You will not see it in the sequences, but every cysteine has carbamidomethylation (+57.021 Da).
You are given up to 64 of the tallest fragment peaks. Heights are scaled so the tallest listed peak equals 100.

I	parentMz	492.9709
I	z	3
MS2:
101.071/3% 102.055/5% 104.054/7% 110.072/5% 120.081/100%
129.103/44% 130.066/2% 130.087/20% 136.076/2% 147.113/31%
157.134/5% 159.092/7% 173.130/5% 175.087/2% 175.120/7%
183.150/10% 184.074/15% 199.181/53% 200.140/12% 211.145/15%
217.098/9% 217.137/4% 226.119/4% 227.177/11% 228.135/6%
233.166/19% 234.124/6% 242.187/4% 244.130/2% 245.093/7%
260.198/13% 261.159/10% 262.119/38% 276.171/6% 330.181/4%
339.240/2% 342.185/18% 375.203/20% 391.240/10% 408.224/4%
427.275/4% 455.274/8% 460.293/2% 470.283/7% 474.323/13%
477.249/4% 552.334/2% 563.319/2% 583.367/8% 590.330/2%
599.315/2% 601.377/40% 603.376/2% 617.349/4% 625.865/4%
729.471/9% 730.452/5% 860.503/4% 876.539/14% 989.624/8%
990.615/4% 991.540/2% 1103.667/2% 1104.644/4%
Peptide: LLFNLFKPIMLK, probability 0.99
Modifications: none | Error: -2.0 ppm | Neutral mass: 1475.891 Da | Stretches of unproven order: P8-I9
Ion assignments: 104.054 = imm. M, 120.081 = imm. F, 129.103 = y1-H2O, 130.087 = y1-NH3, 147.113 = y1, 183.150 = int. PI-CO, 199.181 = a2, 200.140 = int. NL-CO, 211.145 = int. PI, 227.177 = b2, 228.135 = int. NL, 233.166 = int. LF-CO, 234.124 = int. FN-CO, 242.187 = y2-H2O, 260.198 = y2, 261.159 = int. LF, 262.119 = int. FN, 276.171 = int. FK, 339.240 = int. KPI, 342.185 = int. PIM, 375.203 = int. LFN, 391.240 = y3, 470.283 = b4-H2O, 552.334 = y9²⁺, 583.367 = b5-H2O, 601.377 = b5, 617.349 = y10-NH3²⁺, 625.865 = y10²⁺, 729.471 = y6, 876.539 = b7, 989.624 = y8, 1103.667 = y9

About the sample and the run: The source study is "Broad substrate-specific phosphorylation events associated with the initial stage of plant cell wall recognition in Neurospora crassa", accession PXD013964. Organism: Neurospora crassa. The sample: strain: FGSC 2489; genotype: wild type; medium: Vogel's salts, pre-grown on 2% sucrose; treatment: cellobiose; dose: 0.5%; time: 2 minute. The enzyme used for digestion was trypsin. For these measurements the instrument was Q Exactive.